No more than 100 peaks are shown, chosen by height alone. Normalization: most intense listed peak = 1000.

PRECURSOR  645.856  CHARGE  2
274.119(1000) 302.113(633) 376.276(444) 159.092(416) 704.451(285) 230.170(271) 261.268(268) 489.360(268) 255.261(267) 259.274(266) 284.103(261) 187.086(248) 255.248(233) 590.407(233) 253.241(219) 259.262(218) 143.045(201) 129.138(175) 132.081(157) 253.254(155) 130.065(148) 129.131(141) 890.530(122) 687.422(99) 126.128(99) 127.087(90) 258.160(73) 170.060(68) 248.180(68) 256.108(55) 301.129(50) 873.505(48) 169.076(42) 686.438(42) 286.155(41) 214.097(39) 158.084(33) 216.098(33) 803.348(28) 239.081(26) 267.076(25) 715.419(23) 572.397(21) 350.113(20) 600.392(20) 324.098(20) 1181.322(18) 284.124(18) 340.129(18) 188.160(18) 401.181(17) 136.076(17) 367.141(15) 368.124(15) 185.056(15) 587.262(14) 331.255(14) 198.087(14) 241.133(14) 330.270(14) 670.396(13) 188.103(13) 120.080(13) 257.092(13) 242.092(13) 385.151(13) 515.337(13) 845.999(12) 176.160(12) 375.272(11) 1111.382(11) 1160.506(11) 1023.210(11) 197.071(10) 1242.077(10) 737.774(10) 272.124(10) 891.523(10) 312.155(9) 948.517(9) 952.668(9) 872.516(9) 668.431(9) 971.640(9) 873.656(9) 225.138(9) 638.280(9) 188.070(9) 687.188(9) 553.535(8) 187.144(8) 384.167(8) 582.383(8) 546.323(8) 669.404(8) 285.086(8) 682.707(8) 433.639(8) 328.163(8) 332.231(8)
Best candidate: DWVWNTLK(+229.16) - very strong, 99%
Elemental formula: C59[13C]4H92N13[15N]O15
Backbone bonds with an ion: 6 of 7
Protein match: Citrate synthase (MGAL_10B048303, A0A8B6C153)
Position in protein: 334-341
Organism: Mytilus galloprovincialis
Neutral mass: 1289.697 Da
Order taken from the database: D1-W2
Assigned peaks:
126.128: reporter
129.131: reporter
129.138: reporter
159.092: imm(W)
188.103: int NT-CO
198.087: int NT-H2O
216.098: int NT
230.170: intact tag
258.160: int WV-CO
274.119: a2
284.103: b2-H2O
286.155: int WV
301.129: int WN
302.113: b2
376.276: y1
401.181: b3
489.360: y2
572.397: y3-H2O
587.262: b4
590.407: y3
686.438: y4-H2O
687.422: y4-NH3
704.451: y4
872.516: y5-H2O
873.505: y5-NH3
890.530: y5

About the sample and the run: Derived from Mytilus galloprovincialis. Conditions of this sample: material: oocytes; multiplexed conditions: seawater control, DMSO 1.5 M, ethylene glycol 1.5 M, each cryoprotectant with flash freezing or monitored slow freezing; fraction: 8. Digestion enzyme: trypsin. Instrument of acquisition: LTQ Orbitrap Elite.